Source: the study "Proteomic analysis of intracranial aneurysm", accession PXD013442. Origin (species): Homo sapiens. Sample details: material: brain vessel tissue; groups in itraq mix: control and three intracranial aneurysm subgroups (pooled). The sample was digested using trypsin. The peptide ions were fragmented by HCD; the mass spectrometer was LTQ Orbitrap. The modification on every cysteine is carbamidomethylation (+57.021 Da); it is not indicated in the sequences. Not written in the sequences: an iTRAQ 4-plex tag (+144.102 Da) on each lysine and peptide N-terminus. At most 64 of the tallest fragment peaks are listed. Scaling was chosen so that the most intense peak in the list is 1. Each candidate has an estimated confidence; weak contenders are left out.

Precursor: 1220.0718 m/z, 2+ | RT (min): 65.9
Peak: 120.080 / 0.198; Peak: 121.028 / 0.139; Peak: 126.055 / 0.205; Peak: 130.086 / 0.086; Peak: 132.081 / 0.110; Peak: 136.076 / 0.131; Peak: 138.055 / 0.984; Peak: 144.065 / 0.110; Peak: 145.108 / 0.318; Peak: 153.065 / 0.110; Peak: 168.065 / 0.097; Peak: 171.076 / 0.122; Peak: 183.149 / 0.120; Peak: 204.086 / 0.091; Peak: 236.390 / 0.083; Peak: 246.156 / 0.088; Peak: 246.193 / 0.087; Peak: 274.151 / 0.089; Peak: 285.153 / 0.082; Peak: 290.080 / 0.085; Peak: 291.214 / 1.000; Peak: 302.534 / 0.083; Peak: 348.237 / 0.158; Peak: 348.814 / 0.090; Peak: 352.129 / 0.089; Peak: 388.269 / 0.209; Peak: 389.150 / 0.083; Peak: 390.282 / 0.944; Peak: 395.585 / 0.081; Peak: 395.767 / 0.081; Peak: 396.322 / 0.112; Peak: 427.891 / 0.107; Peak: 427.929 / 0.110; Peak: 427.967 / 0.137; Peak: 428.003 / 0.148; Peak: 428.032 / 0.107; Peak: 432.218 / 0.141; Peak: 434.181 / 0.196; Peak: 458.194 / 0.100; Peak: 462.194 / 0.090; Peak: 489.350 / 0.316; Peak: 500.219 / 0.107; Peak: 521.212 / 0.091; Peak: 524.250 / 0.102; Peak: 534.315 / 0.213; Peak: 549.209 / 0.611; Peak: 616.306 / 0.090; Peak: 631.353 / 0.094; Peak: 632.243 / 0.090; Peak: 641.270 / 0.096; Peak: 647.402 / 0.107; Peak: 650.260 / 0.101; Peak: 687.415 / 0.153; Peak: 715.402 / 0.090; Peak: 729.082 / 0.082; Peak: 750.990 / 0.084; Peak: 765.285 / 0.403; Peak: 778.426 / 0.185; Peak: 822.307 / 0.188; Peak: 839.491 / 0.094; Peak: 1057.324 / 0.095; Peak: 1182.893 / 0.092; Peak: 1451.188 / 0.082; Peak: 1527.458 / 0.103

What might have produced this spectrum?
{"ECDTDGWTNDIPICEVVK": 0.99}

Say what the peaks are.
145.108 cleaved tag
246.156 a1
274.151 b1
291.214 y1
389.150 int CEV
390.282 y2
434.181 b2
489.350 y3
500.219 int PICE
521.212 a3
549.209 b3
632.243 b4-H2O
650.260 b4
765.285 b5
778.426 y5
822.307 b6